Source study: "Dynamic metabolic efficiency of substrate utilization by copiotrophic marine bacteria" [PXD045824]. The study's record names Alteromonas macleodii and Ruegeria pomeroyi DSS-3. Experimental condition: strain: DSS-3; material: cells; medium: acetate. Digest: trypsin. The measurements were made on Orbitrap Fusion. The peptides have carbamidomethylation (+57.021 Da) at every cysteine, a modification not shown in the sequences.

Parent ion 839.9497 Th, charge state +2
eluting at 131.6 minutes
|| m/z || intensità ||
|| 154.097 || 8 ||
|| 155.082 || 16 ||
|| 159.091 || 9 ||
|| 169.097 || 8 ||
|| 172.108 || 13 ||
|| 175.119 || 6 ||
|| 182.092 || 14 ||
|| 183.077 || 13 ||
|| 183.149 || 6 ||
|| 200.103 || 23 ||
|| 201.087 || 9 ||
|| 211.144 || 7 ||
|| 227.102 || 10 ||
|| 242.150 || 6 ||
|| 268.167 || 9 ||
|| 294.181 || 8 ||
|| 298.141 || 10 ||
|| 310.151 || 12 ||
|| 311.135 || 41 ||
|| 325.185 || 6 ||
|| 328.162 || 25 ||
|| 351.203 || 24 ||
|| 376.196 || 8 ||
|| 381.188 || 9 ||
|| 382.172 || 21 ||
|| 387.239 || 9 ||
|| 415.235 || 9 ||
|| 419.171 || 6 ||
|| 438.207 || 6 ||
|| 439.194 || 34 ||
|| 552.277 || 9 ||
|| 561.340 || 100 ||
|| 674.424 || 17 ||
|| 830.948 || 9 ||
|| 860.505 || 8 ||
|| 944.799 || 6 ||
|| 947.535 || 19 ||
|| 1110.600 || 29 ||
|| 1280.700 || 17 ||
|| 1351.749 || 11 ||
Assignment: QAQAGIYSWLPLGFK
Match confidence: 99%
Other possibilities: none in contention
Calculated monoisotopic mass: 1677.8879 Da | Error: -1.8 ppm | Intensity explained: 83% | Bond coverage: 10 of 14 | Source protein: Proline--tRNA ligase (proS, Q5LUD3) | Location: 34-48 | Species: Ruegeria pomeroyi
Identified fragments: y5 = 561.340 | b3-NH3 = 311.135 | b5-NH3 = 439.194 | y9 = 1110.600 | b3 = 328.162 | y3 = 351.203 | b2 = 200.103 | b4-NH3 = 382.172 | y8 = 947.535 | y6 = 674.424 | y11 = 1280.700 | b2-H2O = 182.092 | a2 = 172.108 | b2-NH3 = 183.077 | b3-H2O = 310.151 | y12 = 1351.749 | b6-NH3 = 552.277 | int(PLG) = 268.167 | int(PLGF) = 415.235 | Imm-W = 159.091 | prec-H2O^2+ = 830.948 | b4-H2O = 381.188 | y7 = 860.505 | y2 = 294.181 | int(LP) = 211.144 | int(LP-CO) = 183.149 | int(AGI) = 242.150 | b5-H2O = 438.207